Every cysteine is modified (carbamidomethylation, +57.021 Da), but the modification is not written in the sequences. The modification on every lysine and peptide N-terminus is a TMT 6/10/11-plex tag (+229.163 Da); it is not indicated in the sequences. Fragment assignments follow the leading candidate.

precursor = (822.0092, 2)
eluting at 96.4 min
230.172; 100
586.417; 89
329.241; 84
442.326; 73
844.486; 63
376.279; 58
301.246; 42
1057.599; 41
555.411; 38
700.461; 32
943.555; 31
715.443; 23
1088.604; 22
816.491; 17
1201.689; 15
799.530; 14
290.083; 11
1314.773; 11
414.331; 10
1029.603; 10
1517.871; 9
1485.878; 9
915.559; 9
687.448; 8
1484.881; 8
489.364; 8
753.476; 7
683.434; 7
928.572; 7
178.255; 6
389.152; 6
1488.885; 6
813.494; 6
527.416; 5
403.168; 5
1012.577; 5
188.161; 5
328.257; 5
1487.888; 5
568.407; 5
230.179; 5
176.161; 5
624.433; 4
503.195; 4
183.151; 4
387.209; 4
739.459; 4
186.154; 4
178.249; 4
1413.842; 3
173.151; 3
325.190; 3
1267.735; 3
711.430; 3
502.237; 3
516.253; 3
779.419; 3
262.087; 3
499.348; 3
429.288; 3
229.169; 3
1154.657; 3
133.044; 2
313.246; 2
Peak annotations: {"376.279": "y1", "489.364": "y2", "586.417": "y3", "700.461": "y4", "799.530": "y5", "928.572": "y6", "1088.604": "y7", "1201.689": "y8", "1314.773": "y9", "329.241": "b1", "442.326": "b2", "555.411": "b3", "715.443": "b4", "844.486": "b5", "943.555": "b6", "1057.599": "b7", "1154.657": "b8", "1267.735": "b9", "568.407": "y3-H2O", "683.434": "y4-NH3", "301.246": "a1", "414.331": "a2", "527.416": "a3", "687.448": "a4", "816.491": "a5", "915.559": "a6", "1029.603": "a7", "813.494": "parent-NH3 2+", "262.087": "internal-CE-CO", "290.083": "internal-CE", "325.190": "internal-NPI", "387.209": "internal-IIC", "389.152": "internal-CEV", "403.168": "internal-ICE", "502.237": "internal-ICEV", "503.195": "internal-CEVN", "516.253": "internal-IICE", "133.044": "imm C(cam)", "230.172": "whole tag"}
First choice: VIICEVNPIK (confidence 99%)
PTMs: only the fixed ones
Error: +8.8 ppm
Cleavages seen: 9 of 9
Order not shown by the fragments: none

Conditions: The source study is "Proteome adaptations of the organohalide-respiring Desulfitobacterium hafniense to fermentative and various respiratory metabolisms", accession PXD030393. Species sampled: Desulfitobacterium hafniense DCB-2. The sample: strain: DCB-2; material: cells; extract: OFF-Gel peptide fraction; fraction: 06. Protease used: trypsin. The instrument in this experiment was Orbitrap Fusion Lumos; ions were fragmented by HCD.